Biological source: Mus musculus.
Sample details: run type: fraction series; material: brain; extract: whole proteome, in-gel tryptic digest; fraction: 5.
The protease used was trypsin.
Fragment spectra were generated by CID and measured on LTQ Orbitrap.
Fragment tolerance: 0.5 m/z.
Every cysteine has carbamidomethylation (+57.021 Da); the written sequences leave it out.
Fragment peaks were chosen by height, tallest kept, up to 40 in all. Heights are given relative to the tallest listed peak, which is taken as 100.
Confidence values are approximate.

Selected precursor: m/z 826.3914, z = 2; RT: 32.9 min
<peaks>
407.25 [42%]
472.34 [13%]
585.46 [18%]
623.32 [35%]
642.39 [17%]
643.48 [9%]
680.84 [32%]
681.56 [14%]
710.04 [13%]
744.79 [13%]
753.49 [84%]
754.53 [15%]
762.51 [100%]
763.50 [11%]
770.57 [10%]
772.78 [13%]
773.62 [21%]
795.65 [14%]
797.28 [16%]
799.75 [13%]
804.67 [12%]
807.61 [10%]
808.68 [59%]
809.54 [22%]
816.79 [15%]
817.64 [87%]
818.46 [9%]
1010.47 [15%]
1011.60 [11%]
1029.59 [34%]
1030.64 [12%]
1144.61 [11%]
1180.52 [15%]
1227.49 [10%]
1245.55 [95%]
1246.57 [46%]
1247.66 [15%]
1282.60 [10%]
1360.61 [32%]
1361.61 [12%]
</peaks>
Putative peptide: KYN(deam)TDCVQGLTHSK
Confidence: very high
Mods: deamidation on N3
Chemical formula: C69H110N20O25S
Calculated monoisotopic mass: 1650.7672 Da
Explained intensity: 72%
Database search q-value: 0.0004
Protein's organism: Mus musculus
Order taken from the database: C6-V7, T11-H12, S13-K14
Marked peaks:
- 472.34: y4
- 585.46: y5
- 642.39: y6
- 770.57: y7
- 1029.59: y9
- 1144.61: y10
- 1245.55: y11
- 1360.61: y12
- 680.84: y12++
- 762.51: y13++
- 407.25: b3
- 623.32: b5
- 1010.47: b8
- 1180.52: b10
- 710.04: b12++
- 753.49: b13++ or y13-H2O++
- 817.64: p-H2O++
- 643.48: y6 iso1
- 1011.60: b8 iso1
- 1030.64: y9 iso1
- 1246.57: y11 iso1
- 1361.61: y12 iso1